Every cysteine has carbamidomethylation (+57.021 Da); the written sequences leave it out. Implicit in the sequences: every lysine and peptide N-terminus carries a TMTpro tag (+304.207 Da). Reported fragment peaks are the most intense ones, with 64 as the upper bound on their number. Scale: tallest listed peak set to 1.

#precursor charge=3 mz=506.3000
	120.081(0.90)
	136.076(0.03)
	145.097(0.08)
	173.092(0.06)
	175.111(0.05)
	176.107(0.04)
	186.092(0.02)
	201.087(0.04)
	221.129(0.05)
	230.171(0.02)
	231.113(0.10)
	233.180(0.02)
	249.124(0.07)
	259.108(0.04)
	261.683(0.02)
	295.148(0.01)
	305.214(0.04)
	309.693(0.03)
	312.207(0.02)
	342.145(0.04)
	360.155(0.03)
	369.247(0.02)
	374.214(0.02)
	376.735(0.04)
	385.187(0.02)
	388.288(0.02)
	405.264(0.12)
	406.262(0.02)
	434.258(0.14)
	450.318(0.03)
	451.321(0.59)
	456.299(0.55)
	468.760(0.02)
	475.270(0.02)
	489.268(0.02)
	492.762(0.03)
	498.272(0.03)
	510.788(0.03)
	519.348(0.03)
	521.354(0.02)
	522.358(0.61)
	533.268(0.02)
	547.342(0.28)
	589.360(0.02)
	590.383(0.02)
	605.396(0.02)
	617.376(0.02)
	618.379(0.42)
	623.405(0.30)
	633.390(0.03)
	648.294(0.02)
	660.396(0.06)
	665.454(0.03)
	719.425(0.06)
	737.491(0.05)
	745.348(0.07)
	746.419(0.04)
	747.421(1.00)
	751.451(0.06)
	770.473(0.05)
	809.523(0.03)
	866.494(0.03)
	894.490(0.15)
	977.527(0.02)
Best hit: ELAEFTAK (almost certain)
Mods: only the fixed ones
Chemical formula: C57[13C]14H115N11[15N]4O20
Share of listed intensity explained: 75%
Bonds covered: 7 of 7
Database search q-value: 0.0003
Protein match: Radixin (Rdx, P26043)
Protein's organism: Mus musculus
Precursor neutral mass: 1515.878 Da
Peptide ends: one end was not made by the enzyme
Residues the ladder does not order: none
Fragment ions: y1 at 451.321 | y2 at 522.358 | y2(2+) at 261.683 | y3 at 623.405 | y3(2+) at 312.207 | y4 at 770.473 | b1 at 434.258 | b2 at 547.342 | b3 at 618.379 | b4 at 747.421 | b5 at 894.490 | y3-H2O at 605.396 | y4-H2O(2+) at 376.735 | b6-H2O at 977.527 | a1 at 406.262 | a2 at 519.348 | a3 at 590.383 | a4 at 719.425 | a5 at 866.494 | TA-CO internal at 145.097 | TA internal at 173.092 | AE internal at 201.087 | FT-CO internal at 221.129 | FT-H2O internal at 231.113 | FT internal at 249.124 | immonium F at 120.081 | whole tag at 305.214

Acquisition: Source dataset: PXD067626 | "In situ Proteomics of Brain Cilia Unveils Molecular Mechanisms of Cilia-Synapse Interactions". Sample source (organism): Mus musculus. Recorded for this sample: extract: streptavidin-enriched biotinylated proteins; fraction: fraction 6. Digestion enzyme: trypsin. The fragmentation method was HCD.